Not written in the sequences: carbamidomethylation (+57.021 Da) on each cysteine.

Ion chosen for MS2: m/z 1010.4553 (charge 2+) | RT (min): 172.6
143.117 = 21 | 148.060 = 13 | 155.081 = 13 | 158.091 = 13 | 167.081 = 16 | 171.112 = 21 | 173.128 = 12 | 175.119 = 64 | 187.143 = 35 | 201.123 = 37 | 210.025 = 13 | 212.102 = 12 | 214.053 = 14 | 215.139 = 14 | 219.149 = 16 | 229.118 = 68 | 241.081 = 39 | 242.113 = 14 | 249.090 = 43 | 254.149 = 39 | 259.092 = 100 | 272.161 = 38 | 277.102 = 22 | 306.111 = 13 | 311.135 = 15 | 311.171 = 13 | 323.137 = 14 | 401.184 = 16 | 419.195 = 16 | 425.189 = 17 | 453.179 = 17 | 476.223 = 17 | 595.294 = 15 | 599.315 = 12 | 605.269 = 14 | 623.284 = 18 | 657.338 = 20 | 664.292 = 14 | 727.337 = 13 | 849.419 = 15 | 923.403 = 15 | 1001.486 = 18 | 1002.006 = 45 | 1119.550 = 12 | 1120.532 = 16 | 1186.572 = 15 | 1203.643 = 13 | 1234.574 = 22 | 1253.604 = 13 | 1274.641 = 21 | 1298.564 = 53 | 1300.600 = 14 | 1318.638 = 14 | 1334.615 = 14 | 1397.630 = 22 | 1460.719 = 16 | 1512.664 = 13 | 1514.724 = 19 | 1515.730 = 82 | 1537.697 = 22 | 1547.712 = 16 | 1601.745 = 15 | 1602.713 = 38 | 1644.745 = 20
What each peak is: y1 +E at 148.060, y2 +E at 277.102, y10 at 1298.564, y11 +V at 1397.630, y13 +GF at 1601.745, b2 +GI at 171.112, b3 +T at 272.161, b4 +M[+15.9949] at 419.195, b5 +G at 476.223, b6 +F at 623.284, b14 at 1644.745, y2-H2O at 259.092, b3-H2O at 254.149, b4-H2O at 401.184, b6-H2O at 605.269, a2 at 143.117, a6 at 595.294, int TM[+15.9949]G at 306.111, int TM[+15.9949]GF at 453.179
Suggested sequence: GITM[+15.9949]GFVDLMREDYVEE (near certain, 99%)
Modified residues: oxidation on M4
Precursor mass error: -0.2 ppm
Neutral mass: 2018.896 Da
Specificity: one end was not made by the enzyme
Order taken from the database: G1-I2, D8-Y14

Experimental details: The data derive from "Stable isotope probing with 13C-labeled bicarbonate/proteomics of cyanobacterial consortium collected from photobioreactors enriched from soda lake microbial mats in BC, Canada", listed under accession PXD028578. Cell pellets lysed in SDT buffer with bead beating and heating; FASP tryptic digestion; nanoLC on 50 cm PepMap C18 column, 260 min gradient, Q Exactive Plus Orbitrap; 13C/12C of peptides by Calis-p. The sample: organism: cyanobacterial consortium (Candidatus Phormidium alkaliphilum with heterotrophic bacteria); material: cell pellet; treatment: 13C-bicarbonate (2% 13C); setting: stirred photobioreactor, 16:8 h light:dark. Peptides were produced with trypsin as the protease. Tandem mass spectra were obtained by HCD.